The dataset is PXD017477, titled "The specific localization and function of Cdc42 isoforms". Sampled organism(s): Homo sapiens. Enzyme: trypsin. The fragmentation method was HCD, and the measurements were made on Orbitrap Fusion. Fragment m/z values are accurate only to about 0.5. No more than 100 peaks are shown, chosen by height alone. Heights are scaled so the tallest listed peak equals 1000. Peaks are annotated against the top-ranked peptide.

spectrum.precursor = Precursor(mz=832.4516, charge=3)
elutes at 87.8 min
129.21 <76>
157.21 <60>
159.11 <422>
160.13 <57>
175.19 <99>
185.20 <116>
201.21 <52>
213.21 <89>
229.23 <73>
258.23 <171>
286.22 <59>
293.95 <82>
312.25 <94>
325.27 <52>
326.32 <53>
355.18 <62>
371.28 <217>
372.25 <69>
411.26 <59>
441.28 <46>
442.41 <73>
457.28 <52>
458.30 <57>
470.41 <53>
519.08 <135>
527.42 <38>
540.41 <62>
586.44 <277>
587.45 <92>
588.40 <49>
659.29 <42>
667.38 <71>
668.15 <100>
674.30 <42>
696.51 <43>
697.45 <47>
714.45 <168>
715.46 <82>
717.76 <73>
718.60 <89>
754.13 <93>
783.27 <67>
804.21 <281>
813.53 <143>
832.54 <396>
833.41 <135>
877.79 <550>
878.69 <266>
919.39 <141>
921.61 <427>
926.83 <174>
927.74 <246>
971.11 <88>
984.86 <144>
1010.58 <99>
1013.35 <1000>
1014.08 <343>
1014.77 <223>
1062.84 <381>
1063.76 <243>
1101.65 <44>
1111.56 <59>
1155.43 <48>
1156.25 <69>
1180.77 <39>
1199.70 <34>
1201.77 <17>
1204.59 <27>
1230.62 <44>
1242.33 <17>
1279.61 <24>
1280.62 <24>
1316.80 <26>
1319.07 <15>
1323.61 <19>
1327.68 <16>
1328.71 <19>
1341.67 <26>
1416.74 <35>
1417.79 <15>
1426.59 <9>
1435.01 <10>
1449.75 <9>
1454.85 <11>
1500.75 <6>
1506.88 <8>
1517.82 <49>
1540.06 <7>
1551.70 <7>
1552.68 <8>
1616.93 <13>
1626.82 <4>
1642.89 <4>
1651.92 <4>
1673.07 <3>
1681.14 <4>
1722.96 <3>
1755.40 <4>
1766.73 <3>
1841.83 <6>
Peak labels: y1 +R 175.19, y9²⁺ 519.08, y12²⁺ +PAE 667.38, y13²⁺ +T 717.76, y15²⁺ +TA 804.21, y16²⁺ +F 877.79, y17²⁺ +V 926.83, y18²⁺ +D 984.86, y19²⁺ +G 1013.35, y20²⁺ +V 1062.84, b2 +LA 185.20, b3 +W 371.28, b5 +VG 527.42, y8-H2O 921.61, y12-NH3 1316.80, y13-H2O 1416.74, imm W 159.11, b3 iso1 372.25, y13-H2O iso1 1417.79
Rank 1: LAWVGDVFTATPAEPRPLTSPLR as its M+1 isotope [0.85]
PTMs: none | Chemical formula: C115H180N30O32 | Share of listed intensity explained: 43% | Bond coverage: 11 of 22 | Organism: Homo sapiens | Residues the ladder does not order: L1-A2, T9-A10, P12-E14, P15-L22